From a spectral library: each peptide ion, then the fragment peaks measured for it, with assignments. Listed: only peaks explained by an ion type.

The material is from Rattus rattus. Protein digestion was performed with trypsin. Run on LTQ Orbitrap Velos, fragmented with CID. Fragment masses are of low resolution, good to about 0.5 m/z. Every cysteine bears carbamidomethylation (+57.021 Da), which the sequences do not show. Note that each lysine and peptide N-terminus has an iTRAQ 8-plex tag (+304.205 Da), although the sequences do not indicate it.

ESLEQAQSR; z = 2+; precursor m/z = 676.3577
434.30 (54%) b1, 435.32 (12%) b1 M+1, 444.38 (7%) y4-NH3, 461.36 (16%) y4,
503.30 (10%) b2-H2O, 521.15 (14%) b2, 571.41 (7%) y5-H2O, 589.16 (43%) y5,
590.30 (14%) y5 M+1, 616.43 (16%) b3-H2O, 634.54 (25%) b3, 718.52 (20%) y6,
763.54 (23%) b4, 764.49 (11%) b4 M+1, 831.51 (23%) y7, 891.72 (8%) b5,
900.57 (15%) y8-H2O, 901.47 (8%) y8-H2O M+1, 918.52 (100%) y8, 919.55 (38%) y8 M+1,
962.61 (10%) b6, 1090.62 (9%) b7, 1177.73 (8%) b8
Confidence in the match: 99%

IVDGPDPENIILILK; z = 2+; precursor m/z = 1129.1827
390.34 (5%) a1, 418.34 (29%) b1, 419.35 (6%) b1 M+1, 451.37 (15%) y1,
452.36 (3%) y1 M+1, 517.32 (21%) b2, 518.41 (3%) b2 M+1, 564.39 (21%) y2,
565.43 (4%) y2 M+1, 632.44 (100%) b3, 633.47 (26%) b3 M+1, 689.50 (6%) b4,
790.57 (9%) y4, 791.64 (5%) y4 M+1, 883.56 (8%) b6-H2O, 884.65 (4%) b6-H2O M+1,
901.57 (100%) b6, 902.56 (35%) b6 M+1, 903.70 (10%) y5, 904.71 (4%) y5 M+1,
1241.61 (7%) b9, 1242.66 (5%) b9 M+1, 1338.83 (3%) y9-H2O, 1354.65 (7%) b10,
1355.75 (7%) b10 M+1, 1356.87 (96%) y9, 1357.85 (71%) y9 M+1, 1467.69 (8%) b11,
1568.97 (7%) y11, 1569.96 (6%) y11 M+1, 1580.84 (11%) b12, 1581.91 (10%) b12 M+1,
1608.87 (4%) y12-NH3, 1625.90 (77%) y12, 1626.87 (70%) y12 M+1, 1693.86 (20%) b13,
1694.96 (16%) b13 M+1, 1741.02 (13%) y13, 1741.97 (14%) y13 M+1, 1807.04 (13%) b14,
1840.13 (13%) y14
Confidence in the match: 99%